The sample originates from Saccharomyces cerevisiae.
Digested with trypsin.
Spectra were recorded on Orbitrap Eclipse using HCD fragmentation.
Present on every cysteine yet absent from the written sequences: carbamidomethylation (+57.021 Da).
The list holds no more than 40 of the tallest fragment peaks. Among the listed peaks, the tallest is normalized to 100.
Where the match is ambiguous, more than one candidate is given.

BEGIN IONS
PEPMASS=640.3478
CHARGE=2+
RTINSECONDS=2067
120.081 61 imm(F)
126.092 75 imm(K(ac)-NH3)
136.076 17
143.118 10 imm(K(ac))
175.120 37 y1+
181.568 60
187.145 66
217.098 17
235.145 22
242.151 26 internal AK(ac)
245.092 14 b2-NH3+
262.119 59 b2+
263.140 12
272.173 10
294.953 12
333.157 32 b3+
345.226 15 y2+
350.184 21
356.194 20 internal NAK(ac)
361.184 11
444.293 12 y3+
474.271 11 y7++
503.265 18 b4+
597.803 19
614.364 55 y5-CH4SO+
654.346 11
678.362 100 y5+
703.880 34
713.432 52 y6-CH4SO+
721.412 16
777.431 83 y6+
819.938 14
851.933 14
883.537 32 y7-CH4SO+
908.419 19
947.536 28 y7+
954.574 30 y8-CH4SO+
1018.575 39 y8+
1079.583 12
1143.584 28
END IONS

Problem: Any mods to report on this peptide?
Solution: Yes, list acetylation on K4, oxidation on M7 and acetylation on K9.

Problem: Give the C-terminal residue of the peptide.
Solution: Arginine, written R.

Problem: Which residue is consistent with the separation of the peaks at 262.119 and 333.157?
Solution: Subtraction gives 71.038, which matches the residue mass of alanine (A) (71.037).

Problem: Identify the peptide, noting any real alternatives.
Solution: FNAK(ac)VSM(ox)VK(ac)R
Assignment confidence: 90%

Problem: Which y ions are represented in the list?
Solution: y1, y2, y3, y5, y6, y7 and y8.

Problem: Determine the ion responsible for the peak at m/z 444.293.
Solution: Assignment for m/z 444.293: y3+, i.e. the last 3 residues (VKR), charge 1+.

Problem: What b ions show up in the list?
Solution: b2, b3 and b4.